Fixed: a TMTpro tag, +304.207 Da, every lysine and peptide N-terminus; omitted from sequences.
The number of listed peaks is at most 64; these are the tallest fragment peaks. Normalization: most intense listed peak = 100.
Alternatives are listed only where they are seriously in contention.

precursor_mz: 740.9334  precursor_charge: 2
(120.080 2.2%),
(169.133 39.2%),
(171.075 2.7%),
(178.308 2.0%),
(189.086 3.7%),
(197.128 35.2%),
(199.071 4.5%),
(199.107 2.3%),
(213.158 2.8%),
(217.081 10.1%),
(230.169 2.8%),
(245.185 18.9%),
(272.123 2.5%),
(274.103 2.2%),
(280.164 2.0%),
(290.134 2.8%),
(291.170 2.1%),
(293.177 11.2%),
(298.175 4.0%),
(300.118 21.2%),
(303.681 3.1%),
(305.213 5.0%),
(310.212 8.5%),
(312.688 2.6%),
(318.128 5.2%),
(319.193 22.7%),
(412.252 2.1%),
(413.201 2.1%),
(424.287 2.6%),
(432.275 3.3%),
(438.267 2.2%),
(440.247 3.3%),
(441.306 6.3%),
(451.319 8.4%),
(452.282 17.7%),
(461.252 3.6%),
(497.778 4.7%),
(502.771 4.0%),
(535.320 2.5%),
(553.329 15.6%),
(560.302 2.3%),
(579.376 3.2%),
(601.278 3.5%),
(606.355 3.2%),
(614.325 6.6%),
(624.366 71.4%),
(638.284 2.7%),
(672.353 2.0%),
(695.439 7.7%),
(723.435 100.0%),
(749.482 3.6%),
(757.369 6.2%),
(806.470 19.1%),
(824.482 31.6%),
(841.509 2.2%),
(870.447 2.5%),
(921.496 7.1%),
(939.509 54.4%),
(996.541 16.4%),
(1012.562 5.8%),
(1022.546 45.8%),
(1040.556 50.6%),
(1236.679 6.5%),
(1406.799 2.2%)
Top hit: FTAVTDTPVLL, 0.99
Modified residues: only the fixed ones; Chemical formula: C63[13C]7H114N12[15N]2O20; Monoisotopic mass: 1479.8509 Da; Precursor error: +0.9 ppm; Explained intensity: 81%; Cleavages seen: 8 of 10; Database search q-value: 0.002
Labelled peaks:
120.080,imm(F)
169.133,int PV-CO
189.086,int TD-CO
197.128,int PV
199.071,int TD-H2O
199.107,int TP
213.158,int VL
217.081,int TD
245.185,y2
280.164,int TPV-H2O
298.175,int TPV
300.118,int TDT-H2O
305.213,intact tag
310.212,int PVL
318.128,int TDT
413.201,int DTPV
424.287,a1
441.306,y4
452.282,b1
535.320,b2-H2O
553.329,b2
606.355,b3-H2O
624.366,b3
695.439,a4
723.435,b4
806.470,b5-H2O
824.482,b5
921.496,b6-H2O
939.509,b6
1012.562,a7
1022.546,b7-H2O
1040.556,b7
1236.679,b9

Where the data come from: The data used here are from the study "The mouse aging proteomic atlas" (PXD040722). The material is from Mus musculus. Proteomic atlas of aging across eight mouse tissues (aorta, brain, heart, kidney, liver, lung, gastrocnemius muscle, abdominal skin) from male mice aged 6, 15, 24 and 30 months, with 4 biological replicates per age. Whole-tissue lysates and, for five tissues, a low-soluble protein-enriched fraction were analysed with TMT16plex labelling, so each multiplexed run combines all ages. Conditions of this sample: strain: C57BL/6J; genotype: wild type; mixed in run: ages 6, 15, 24 and 30 months. The digesting enzyme was trypsin. The instrument was Orbitrap Fusion Lumos.